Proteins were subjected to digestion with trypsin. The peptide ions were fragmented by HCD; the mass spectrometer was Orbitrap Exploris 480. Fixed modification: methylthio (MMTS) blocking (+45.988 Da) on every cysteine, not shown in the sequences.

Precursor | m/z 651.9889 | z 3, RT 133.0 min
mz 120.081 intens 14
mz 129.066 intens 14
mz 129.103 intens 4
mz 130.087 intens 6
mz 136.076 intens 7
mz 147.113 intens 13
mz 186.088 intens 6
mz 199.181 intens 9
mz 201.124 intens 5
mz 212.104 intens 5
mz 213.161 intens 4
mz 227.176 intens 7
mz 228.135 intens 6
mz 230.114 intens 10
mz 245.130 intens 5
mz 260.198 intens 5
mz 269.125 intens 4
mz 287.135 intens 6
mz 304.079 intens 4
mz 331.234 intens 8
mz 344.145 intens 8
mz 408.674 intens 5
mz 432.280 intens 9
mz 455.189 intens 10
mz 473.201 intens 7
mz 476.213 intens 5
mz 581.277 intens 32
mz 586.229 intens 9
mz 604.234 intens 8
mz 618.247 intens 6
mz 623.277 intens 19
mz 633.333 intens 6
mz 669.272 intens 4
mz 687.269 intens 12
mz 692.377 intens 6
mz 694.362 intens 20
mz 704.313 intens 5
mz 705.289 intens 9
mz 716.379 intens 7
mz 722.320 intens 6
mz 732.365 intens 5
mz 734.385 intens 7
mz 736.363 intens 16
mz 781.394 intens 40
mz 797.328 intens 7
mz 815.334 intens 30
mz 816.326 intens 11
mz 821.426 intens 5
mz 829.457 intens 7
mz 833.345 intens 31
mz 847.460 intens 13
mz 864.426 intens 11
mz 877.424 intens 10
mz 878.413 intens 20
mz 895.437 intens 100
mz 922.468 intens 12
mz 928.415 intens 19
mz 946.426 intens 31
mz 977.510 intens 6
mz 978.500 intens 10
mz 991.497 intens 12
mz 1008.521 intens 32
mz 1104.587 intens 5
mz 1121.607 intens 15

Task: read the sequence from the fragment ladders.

Taking the precursor at m/z 651.9889 with its charge of 3+, we get a neutral mass of 1952.945 Da.

We read the y series from the C-terminus, starting from water plus a proton (19.018):
y1 147.113: +128.095 = K
y2 260.198: +113.085 = L/I
y3 331.234: +71.036 = A
y4 432.280: +101.046 = T
y5 581.277: +148.997 = C(+45.99)
y6 694.362: +113.085 = L/I
y7 781.394: +87.032 = S
y8 895.437: +114.043 = N
y9 1008.521: +113.084 = L/I
y10 1121.607: +113.086 = L/I
Remainder from the last y ion to MH+: 832.35 = residues left unassigned

b ions, from the N-terminus, starting at a proton (1.007):
b 129.066: +128.059 = a gap (could be Q, or A + G, in either order)
b 186.088: +57.022 = G
b 287.135: +101.047 = T
b 473.201: +186.066 = a gap (could be W, or A + D, or E + G, in either order)
b 604.234: +131.033 = M
b 705.289: +101.055 = T
b 833.345: +128.056 = Q
b 946.426: +113.081 = L/I

Result: [128.059 Da]GT[186.066 Da]MTQLLNSLCTALK, incomplete where a mass is shown. Each L may be isoleucine.

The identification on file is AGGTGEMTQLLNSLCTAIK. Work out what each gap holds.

AG accounts for the 128.059 gap (calc. 128.059).
GE accounts for the 186.066 gap (calc. 186.064).
Whole peptide: calculated 1952.937 Da, measured 1952.945.

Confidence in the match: very high
Fragment matches: 129.066 b2, 129.103 y1-H2O, 130.087 y1-NH3, 147.113 y1, 186.088 b3, 199.181 internal-LL-CO, 201.124 internal-SL, 212.104 internal-TQ-H2O, 227.176 internal-LL, 228.135 internal-LN, 230.114 internal-TQ, 260.198 y2, 269.125 b4-H2O, 287.135 b4, 331.234 y3, 432.280 y4, 455.189 b6-H2O, 473.201 b6, 581.277 y5, 586.229 b7-H2O, 604.234 b7, 687.269 b8-H2O, 694.362 y6, 705.289 b8, 781.394 y7, 815.334 b9-H2O, 816.326 b9-NH3, 833.345 b9, 877.424 y8-H2O, 878.413 y8-NH3, 895.437 y8, 928.415 b10-H2O, 946.426 b10, 991.497 y9-NH3, 1008.521 y9, 1104.587 y10-NH3, 1121.607 y10